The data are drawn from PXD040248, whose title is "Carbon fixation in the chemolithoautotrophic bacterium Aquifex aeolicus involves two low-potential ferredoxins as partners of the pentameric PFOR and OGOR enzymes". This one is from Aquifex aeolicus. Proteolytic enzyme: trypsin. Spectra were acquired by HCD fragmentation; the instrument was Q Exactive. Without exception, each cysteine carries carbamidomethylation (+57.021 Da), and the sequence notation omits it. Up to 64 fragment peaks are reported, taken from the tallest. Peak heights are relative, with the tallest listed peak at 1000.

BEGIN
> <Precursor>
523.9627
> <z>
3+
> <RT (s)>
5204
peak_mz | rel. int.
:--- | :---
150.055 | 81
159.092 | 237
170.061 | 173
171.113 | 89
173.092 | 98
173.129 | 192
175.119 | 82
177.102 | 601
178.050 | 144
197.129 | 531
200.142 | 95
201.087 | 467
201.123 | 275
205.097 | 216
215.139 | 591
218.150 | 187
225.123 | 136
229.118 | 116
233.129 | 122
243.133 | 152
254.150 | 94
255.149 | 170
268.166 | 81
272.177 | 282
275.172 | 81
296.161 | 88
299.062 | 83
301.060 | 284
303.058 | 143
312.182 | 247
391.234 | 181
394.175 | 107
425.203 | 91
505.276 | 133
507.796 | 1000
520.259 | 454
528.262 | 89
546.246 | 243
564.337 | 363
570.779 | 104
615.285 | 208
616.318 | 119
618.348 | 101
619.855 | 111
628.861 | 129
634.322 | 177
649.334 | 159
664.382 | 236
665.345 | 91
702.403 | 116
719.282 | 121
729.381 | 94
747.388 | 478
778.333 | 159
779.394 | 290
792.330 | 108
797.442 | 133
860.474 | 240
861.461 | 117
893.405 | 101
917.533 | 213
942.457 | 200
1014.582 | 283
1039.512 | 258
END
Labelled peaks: 218.150 -> y2+ +AK, 702.403 -> y6+, 917.533 -> y8+ +SK, 1014.582 -> y9+ +P, 507.796 -> y9++, 564.337 -> y10++ +L, 628.861 -> y11++ +E, 664.382 -> y12++ +A, 243.133 -> b2+ +EL, 200.142 -> y2-H2O+, 201.123 -> y2-NH3+, 619.855 -> y11-H2O++, 225.123 -> b2-H2O+, 296.161 -> b3-H2O+, 425.203 -> b4-H2O+, 215.139 -> a2+
Sequence: ELAELPSKEELIAK
Confidence: 99%
Also possible: none
PTMs: none
Elemental formula: C70H120N16O24
Precursor mass error: +0.1 ppm
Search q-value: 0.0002
From protein: Large ribosomal subunit protein uL10 (rplJ, O67760)
Organism: Aquifex aeolicus
Precursor neutral mass: 1568.866 Da
Order not shown by the fragments: E1-L2, S7-K8, E9-I12, A13-K14
Apparently also in the isolation window: WLEETLGAK [z=2] - 275.172 -> y3+, 618.348 -> y6+, 747.388 -> y7+, 860.474 -> y8+